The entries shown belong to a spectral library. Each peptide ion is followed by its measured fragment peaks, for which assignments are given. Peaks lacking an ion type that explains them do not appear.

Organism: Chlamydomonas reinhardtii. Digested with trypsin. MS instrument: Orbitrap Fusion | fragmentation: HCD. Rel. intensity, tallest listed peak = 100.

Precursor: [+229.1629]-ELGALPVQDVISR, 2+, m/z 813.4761
1) 713.441 <100> [b5]
2) 913.510 <73> [y8]
3) 1154.655 <54> [y11]
4) 359.213 <52> [b1]
5) 472.292 <52> [b2]
6) 600.356 <52> [b4]
7) 474.303 <52> [y4]
8) 1267.735 <51> [y12]
9) 230.170 <46> [tag ion]
10) 1152.648 <43> [b9]
11) 804.475 <31> [precursor-H2O++]
12) 1026.593 <26> [y9]
13) 440.216 <23> [internal PVQD]
14) 175.119 <20> [y1]
15) 529.318 <18> [b3]
16) 331.216 <15> [a1]
17) 909.564 <14> [b7]
18) 1097.629 <11> [y10]
19) 158.092 <11> [y1-NH3]
20) 1251.704 <10> [b10]
21) 444.303 <9> [a2]
22) 572.361 <8> [a4]
23) 685.444 <8> [a5]
24) 717.392 <8> [y6]
25) 589.333 <7> [y5]
26) 245.125 <7> [y2-NH3]
Assignment confidence: almost certain, 99%

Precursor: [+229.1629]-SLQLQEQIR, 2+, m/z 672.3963
1) 558.346 <100> [b3]
2) 230.170 <91> [tag ion]
3) 1056.588 <82> [b7]
4) 175.119 <81> [y1]
5) 928.533 <78> [b6]
6) 799.489 <63> [b5]
7) 1027.589 <59> [y8]
8) 914.506 <54> [y7]
9) 317.202 <49> [b1]
10) 416.262 <44> [y3]
11) 786.445 <42> [y6]
12) 1169.670 <40> [b8]
13) 663.392 <40> [precursor-H2O++]
14) 430.289 <32> [b2]
15) 271.177 <22> [y2-NH3]
16) 530.349 <20> [a3]
17) 158.091 <17> [y1-NH3]
18) 258.107 <16> [internal QE]
19) 289.206 <14> [a1]
20) 242.149 <12> [internal LQ]
21) 402.290 <11> [a2]
22) 545.304 <11> [y4]
23) 288.202 <11> [y2]
24) 897.481 <8> [y7-NH3]
25) 101.070 <8> [imm Q]
Assignment confidence: almost certain, 99%

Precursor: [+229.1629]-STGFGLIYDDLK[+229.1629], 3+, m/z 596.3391
1) 792.448 <100> [b6]
2) 679.363 <79> [b5]
3) 719.416 <49> [y4]
4) 376.276 <44> [y1]
5) 882.480 <43> [y5]
6) 604.389 <38> [y3]
7) 489.361 <35> [y2]
8) 136.076 <32> [imm Y]
9) 905.532 <30> [b7]
10) 764.453 <21> [a6]
11) 394.125 <9> [internal YDD]
12) 622.342 <8> [b4]
13) 475.273 <7> [b3]
14) 230.171 <6> [tag ion]
15) 279.098 <6> [internal YD]
16) 249.160 <4> [internal IY-CO]
17) 864.470 <4> [y5-H2O]
18) 251.103 <4> [internal YD-CO]
19) 701.406 <4> [y4-H2O]
20) 995.565 <4> [y6]
21) 877.538 <3> [a7]
22) 594.346 <3> [a4]
23) 120.081 <2> [imm F]
24) 507.209 <2> [internal IYDD]
25) 651.367 <2> [a5]
26) 392.183 <2> [internal IYD]
27) 277.155 <2> [internal IY]
28) 317.202 <1> [b1]
29) 418.251 <1> [b2]
30) 586.380 <1> [y3-H2O]
31) 441.743 <1> [y5++]
Assignment confidence: almost certain, 99%

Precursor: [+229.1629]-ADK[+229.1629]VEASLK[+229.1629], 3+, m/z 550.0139
1) 230.170 <100> [tag ion]
2) 616.904 <95> [y7++]
3) 501.306 <79> [b5++]
4) 376.276 <71> [y1]
5) 416.233 <67> [b2]
6) 647.432 <63> [y4]
7) 674.419 <46> [y8++]
8) 776.464 <45> [y5]
9) 580.345 <37> [b7++]
10) 536.821 <35> [b6++]
11) 544.347 <33> [precursor-NH3+++]
12) 387.250 <33> [b3++]
13) 436.788 <33> [b4++]
14) 636.883 <27> [b8++]
15) 544.010 <26> [precursor-H2O+++]
16) 875.536 <25> [y6]
17) 489.361 <23> [y2]
Assignment confidence: almost certain, 99%